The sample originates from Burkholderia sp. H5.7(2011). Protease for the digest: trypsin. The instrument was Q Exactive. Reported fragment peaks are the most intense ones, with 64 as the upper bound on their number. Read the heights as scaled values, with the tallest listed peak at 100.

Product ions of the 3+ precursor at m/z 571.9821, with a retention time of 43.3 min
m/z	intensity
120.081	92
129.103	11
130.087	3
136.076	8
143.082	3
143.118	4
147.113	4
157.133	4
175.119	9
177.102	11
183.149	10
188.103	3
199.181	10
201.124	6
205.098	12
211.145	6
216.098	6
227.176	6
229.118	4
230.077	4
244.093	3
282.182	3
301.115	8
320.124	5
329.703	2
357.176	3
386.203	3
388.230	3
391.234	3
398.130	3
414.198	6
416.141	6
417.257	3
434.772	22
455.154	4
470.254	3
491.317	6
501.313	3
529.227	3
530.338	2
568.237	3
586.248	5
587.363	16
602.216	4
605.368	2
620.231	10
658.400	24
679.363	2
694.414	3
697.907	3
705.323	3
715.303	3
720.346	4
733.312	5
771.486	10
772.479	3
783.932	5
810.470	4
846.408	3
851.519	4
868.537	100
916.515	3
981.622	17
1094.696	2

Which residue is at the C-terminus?
Arginine, R.

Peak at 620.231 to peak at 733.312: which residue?
Gap 113.081: leucine or isoleucine (L/I), residue mass 113.084.

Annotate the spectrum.
- 868.537: y8
- 120.081: imm F
- 658.400: y6
- 434.772: y8^2
- 981.622: y9
- 587.363: y5
- 205.098: b2
- 177.102: a2
- 199.181: internal-IL-28
- 620.231: b7
- 183.149: internal-LP-28
- 771.486: y7
- 175.119: y1
- 301.115: internal-DGGA
- 491.317: y9^2
- 201.124: internal-DI-28
- 211.145: internal-LP
- 227.176: internal-IL
- 733.312: b8
- 320.124: b3
- 783.932: y16^2
- 602.216: b7-18
- 230.077: internal-GDG
- 229.118: internal-DI
- 851.519: y8-17
- 715.303: b8-18
- 244.093: internal-GAD
- 846.408: b9
- 697.907: y14^2
- 417.257: y3
- 282.182: internal-PLA
- 357.176: internal-GADI
- 705.323: a8
- 1094.696: y10
- 329.703: y6^2
- 605.368: y11^2
- 530.338: y4

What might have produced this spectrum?
FGDGGADILPLAGLNKR - 99%

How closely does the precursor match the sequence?
Calculation gives m/z 571.9809, hence an error of +2.0 ppm.

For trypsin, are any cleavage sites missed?
1, on the C-terminal side of K16.

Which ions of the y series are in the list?
y1, y3, y4, y5, y6, y7, y8, y9, y10, y11, y14 and y16.